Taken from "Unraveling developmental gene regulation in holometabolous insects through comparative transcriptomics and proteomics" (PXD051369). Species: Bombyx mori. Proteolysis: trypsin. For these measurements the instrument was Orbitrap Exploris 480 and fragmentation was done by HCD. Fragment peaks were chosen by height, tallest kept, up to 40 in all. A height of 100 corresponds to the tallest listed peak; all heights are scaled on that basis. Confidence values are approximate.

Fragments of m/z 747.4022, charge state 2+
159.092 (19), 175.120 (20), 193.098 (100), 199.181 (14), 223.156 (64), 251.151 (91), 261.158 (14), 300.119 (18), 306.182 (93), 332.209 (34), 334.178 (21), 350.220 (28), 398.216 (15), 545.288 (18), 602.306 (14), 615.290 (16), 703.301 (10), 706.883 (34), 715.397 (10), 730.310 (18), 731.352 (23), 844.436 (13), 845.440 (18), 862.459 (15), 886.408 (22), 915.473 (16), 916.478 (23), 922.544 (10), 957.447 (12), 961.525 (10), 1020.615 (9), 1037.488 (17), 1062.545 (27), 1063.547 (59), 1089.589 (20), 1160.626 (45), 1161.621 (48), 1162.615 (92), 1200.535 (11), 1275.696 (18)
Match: (cam)-YLAGAVFLGFHNK [possible, 60%]
Measured neutral mass: 1492.790 Da
Annotation:
193.098 → a1
261.158 → y2
306.182 → a2
334.178 → b2
398.216 → y3
545.288 → y4
602.306 → y5
715.397 → y6
845.440 → y7-17
862.459 → y7
961.525 → y8
1089.589 → y10
1160.626 → y11
1161.621 → y11 13C